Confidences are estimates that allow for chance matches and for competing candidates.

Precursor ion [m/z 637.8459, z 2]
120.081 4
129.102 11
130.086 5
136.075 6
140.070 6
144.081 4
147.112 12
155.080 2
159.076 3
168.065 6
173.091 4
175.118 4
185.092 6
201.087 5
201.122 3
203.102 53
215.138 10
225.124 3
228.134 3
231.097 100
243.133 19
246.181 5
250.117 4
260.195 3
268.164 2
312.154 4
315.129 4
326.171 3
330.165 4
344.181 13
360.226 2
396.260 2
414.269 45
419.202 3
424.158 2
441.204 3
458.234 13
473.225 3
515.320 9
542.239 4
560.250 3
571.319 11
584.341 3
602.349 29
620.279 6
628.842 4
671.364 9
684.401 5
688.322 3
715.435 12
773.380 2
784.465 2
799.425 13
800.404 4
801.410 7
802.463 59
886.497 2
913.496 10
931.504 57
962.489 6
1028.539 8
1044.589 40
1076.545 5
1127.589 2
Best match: TEIESISTPGLK - 99%
Modifications: none
Formula: C55H95N13O21
Monoisotopic mass: 1273.6765 Da
Error: +0.5 ppm
Intensity explained: 75%
Bonds covered: 9 of 11
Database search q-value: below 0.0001
Source protein: SWI/SNF complex subunit SMARCC2 (swsn-1, H8ESF3)
Peak labels:
129.102	y1-H2O
130.086	y1-NH3
147.112	y1
155.080	int. PG
201.122	int. SI
203.102	a2
215.138	int. EI-CO
225.124	int. EI-H2O
231.097	b2
243.133	int. EI
260.195	y2
268.164	int. PGL
312.154	int. IES-H2O
326.171	b3-H2O
330.165	int. IES
344.181	b3
396.260	y4-H2O
414.269	y4
473.225	b4
515.320	y5
542.239	b5-H2O
560.250	b5
584.341	y6-H2O
602.349	y6
628.842	prec-H2O^2
715.435	y7
802.463	y8
913.496	y9-H2O
931.504	y9
1044.589	y10

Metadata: The sample derives from Caenorhabditis elegans. The sample: material: embryos; treatment: heat stress (26 °C); extract: GFP-Trap immunoprecipitation. Proteins were cut into peptides with trypsin. Which instrument and fragmentation? Orbitrap Exploris 480 and HCD.